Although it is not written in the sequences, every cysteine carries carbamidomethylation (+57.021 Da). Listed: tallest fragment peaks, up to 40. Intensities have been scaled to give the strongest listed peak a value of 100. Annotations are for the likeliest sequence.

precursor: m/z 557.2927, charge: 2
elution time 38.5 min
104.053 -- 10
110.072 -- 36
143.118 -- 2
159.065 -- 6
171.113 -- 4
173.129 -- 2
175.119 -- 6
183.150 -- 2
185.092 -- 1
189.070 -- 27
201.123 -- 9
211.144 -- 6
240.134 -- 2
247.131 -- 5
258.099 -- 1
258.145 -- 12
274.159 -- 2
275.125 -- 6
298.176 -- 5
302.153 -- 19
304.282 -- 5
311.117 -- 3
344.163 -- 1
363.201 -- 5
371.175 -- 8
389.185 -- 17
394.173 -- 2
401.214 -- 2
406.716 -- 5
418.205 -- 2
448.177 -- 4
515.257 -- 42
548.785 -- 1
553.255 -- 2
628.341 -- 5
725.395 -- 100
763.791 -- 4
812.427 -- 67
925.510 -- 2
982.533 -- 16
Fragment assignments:
y1 +R	175.119
y4 +GGE	418.205
y5 +P	515.257
y6 +L	628.341
y7 +P	725.395
y7++	363.201
y8 +S	812.427
y8++	406.716
y9 +I	925.510
y10 +G	982.533
b2 +MG	189.070
b3 +I	302.153
b4 +S	389.185
b4-H2O	371.175
a3	274.159
int(GI-CO)	143.118
int(GI)	171.113
int(IS-CO)	173.129
int(PL-CO)	183.150
int(SP)	185.092
int(IS)	201.123
int(PL)	211.144
int(GIS-H2O)	240.134
int(GIS)	258.145
int(ISP)	298.176
M immonium	104.053
What it could be:
1. MGISPLPGGER (confidence 0.99)
Share of listed intensity explained: 83%; Residues the ladder does not order: G8-E10

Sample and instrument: Organism(s): Homo sapiens. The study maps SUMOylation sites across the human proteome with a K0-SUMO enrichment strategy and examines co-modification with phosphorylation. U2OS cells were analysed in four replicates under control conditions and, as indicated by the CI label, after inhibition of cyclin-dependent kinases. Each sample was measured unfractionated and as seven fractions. The sample: strain: U2OS; material: cells; extract: SUMO-modified peptides enriched; method: Q Exactive HF, fractionated; fraction: fraction 4. MS/MS fragmentation: HCD.